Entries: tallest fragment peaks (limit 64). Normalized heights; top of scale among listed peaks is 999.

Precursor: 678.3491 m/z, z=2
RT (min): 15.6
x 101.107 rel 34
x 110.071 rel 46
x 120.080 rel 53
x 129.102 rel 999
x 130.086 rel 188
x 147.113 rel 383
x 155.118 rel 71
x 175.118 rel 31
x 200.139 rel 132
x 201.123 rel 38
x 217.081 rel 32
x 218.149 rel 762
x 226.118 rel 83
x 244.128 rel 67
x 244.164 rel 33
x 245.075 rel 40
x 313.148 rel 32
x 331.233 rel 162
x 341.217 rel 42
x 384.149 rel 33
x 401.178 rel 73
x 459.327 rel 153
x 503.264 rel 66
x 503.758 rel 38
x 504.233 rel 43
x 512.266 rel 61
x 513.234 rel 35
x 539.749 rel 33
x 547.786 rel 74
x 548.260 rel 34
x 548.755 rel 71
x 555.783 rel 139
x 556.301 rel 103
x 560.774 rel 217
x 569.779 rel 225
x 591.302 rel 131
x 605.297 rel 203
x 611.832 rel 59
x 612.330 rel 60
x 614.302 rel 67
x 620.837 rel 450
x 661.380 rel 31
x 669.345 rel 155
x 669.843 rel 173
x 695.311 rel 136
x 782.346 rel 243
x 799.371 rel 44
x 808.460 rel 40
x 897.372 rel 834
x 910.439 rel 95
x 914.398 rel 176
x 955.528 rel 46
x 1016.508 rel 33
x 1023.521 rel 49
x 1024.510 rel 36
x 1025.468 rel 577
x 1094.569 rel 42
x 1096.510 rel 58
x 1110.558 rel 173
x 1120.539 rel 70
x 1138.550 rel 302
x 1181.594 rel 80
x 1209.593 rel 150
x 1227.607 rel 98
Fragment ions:
101.11,immonium K
120.08,immonium F
129.10,y1-H2O
130.09,y1-NH3
147.11,y1
200.14,y2-H2O
201.12,y2-NH3
217.08,a2
218.15,y2
244.13,internal DK
245.08,b2
331.23,y3
384.15,b3-NH3
401.18,b3
459.33,y4
504.23,b8-H2O++
513.23,b8++
560.77,b9-H2O++
569.78,b9++
605.30,b10++
611.83,y10-H2O++
612.33,y10-H2O++ M+1
620.84,y10++
661.38,y6
669.35,precursor-H2O++
669.84,precursor-NH3++
695.31,b5
782.35,b6
808.46,y7
897.37,b7
955.53,y8
1025.47,b8
1110.56,a9
1120.54,b9-H2O
1138.55,b9
1181.59,a10
1209.59,b10
Best candidate: DERFFSDKIAK (99%)
Modified residues: none
Elemental formula: C61H94N16O19
Calculated mass: 1354.6881 Da
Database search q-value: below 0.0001
Protein: Kappa-casein (CSN3, P02668)
Protein positions: 35-45
Species: Bos taurus
Measured neutral mass: 1354.684 Da
Stretches of unproven order: none

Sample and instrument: The sample material stems from Homo sapiens. Sample conditions: material: ancient tooth. Cleavage enzyme: trypsin. The peptides were measured on Orbitrap Exploris 480.